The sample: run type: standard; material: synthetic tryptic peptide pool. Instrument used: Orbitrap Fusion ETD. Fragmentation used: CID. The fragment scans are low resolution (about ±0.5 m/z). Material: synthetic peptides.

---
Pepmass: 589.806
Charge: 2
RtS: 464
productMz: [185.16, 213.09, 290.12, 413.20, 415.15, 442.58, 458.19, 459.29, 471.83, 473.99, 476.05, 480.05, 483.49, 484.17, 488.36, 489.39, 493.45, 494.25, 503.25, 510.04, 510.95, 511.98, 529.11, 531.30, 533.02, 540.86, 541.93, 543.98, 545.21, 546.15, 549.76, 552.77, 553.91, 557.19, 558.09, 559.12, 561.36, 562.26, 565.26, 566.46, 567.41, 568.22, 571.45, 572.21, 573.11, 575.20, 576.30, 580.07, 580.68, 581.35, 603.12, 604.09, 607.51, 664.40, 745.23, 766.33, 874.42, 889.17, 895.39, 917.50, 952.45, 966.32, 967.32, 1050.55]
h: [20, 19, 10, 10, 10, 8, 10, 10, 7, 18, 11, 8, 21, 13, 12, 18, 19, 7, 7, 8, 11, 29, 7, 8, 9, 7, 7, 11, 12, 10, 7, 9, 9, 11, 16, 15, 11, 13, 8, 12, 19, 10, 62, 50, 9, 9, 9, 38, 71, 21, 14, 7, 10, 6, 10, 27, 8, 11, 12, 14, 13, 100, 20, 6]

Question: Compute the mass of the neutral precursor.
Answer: Result 1177.597 Da; calc: (m/z − 1.00728) × 2.

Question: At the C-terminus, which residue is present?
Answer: R (arginine).

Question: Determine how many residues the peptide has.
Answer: A total of 10 residues.

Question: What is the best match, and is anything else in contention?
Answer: VIAEYEALDR
P(correct): 99%
Next best: n/a

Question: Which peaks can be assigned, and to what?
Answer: 185.16 a2, 213.09 b2, 290.12 y2, 413.20 b4, 473.99 y4, 531.30 y9-H2O++, 580.68 prec-H2O++, 603.12 y5, 604.09 y5 isotope, 766.33 y6, 895.39 y7, 966.32 y8, 967.32 y8 isotope

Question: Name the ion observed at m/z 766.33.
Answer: m/z 766.33 is assigned as y6, that is, the last 6 residues (YEALDR), charge 1+.

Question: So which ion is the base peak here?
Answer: m/z 966.32, ion y8, the last 8 residues (AEYEALDR), charge 1+.

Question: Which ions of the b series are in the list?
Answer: b2 and b4.

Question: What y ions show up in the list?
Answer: y2, y4, y5, y6, y7 and y8.